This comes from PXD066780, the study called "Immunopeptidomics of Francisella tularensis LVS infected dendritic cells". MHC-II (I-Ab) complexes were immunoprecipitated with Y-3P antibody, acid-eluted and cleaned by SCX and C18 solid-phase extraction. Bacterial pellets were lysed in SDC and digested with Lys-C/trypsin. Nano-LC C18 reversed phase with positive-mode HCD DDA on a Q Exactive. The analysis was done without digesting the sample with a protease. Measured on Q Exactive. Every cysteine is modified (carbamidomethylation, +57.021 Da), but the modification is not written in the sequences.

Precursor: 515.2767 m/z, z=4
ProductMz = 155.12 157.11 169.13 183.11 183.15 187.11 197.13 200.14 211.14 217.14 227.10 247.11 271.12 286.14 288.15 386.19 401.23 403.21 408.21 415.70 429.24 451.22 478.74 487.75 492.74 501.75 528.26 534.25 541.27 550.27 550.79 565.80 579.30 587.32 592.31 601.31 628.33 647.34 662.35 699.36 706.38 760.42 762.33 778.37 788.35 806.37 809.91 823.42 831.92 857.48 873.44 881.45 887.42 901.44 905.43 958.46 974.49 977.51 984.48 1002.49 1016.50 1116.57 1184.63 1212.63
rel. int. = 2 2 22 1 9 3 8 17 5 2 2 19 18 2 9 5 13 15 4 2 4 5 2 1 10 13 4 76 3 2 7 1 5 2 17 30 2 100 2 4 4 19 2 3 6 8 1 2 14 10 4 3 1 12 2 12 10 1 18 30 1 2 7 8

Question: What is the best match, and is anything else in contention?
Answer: AKPVSQMRMATPLLMRPM
Assignment confidence: firm, 99%
Not ruled out: none close

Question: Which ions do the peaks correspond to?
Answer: int. PV-CO at 169.13 | b2-NH3 at 183.11 | int. PL-CO at 183.15 | int. VS at 187.11 | int. PV at 197.13 | b2 at 200.14 | int. PL at 211.14 | y2 at 247.11 | int. MR at 288.15 | y3-NH3 at 386.19 | int. LMR at 401.23 | y3 at 403.21 | y7++ at 429.24 | y4 at 534.25 | b10++ at 550.79 | b11-H2O++ at 592.31 | b11++ at 601.31 | y5 at 647.34 | int. PVSQMR at 699.36 | b13++ at 706.38 | y6 at 760.42 | y14++ at 831.92 | y7 at 857.48 | y15++ at 881.45

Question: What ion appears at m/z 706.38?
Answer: m/z 706.38 is b13++: the first 13 residues (AKPVSQMRMATPL), charge 2+.

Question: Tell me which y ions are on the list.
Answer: y2, y3, y4, y5, y6, y7, y14 and y15.

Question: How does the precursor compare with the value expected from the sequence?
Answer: The m/z calculates to 515.2765, so the error is +0.3 ppm.

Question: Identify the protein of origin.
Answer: H-2 class II histocompatibility antigen gamma chain (Cd74, P04441, Mus musculus), residues 84 to 101.